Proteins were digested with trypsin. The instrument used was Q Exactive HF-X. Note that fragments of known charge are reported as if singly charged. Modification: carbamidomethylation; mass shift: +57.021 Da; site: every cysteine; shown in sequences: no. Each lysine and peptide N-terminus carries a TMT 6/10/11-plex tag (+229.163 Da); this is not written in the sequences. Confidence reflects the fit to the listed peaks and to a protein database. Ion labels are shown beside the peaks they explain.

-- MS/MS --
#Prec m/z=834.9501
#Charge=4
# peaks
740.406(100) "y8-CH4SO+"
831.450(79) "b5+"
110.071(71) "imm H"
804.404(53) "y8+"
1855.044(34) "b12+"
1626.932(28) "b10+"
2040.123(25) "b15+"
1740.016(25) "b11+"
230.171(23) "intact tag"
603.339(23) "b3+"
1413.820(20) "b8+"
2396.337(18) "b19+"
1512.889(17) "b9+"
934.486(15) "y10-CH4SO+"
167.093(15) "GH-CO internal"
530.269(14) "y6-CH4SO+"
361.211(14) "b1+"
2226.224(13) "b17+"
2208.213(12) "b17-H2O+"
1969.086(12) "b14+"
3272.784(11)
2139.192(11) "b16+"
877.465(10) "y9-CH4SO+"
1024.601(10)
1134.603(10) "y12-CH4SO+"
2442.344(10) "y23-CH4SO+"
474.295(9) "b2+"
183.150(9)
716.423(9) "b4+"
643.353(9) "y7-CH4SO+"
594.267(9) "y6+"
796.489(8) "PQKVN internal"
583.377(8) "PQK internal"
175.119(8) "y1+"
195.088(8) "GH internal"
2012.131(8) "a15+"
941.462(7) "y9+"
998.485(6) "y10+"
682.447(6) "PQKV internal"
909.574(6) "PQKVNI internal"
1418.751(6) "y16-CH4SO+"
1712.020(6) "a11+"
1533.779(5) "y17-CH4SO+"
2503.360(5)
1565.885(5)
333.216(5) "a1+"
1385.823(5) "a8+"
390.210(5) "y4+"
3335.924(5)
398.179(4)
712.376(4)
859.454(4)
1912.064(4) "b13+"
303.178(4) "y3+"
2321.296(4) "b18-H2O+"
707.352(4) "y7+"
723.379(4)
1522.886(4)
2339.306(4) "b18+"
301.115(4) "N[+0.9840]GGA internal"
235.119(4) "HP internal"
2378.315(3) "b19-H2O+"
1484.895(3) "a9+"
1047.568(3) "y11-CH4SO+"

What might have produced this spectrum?
MLEIDPQKVNIN[+0.9840]GGAVSLGHPIGM[+15.9949]SGAR
Confidence in the match: 95%

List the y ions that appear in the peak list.
y1, y3, y4, y6, y7, y8, y9 and y10.

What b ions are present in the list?
b1, b2, b3, b4, b5, b8, b9, b10, b11, b12, b13, b14, b15, b16, b17, b18 and b19.

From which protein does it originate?
Acetyl-CoA acetyltransferase, mitochondrial (ACAT1, P24752), residues 366 to 393.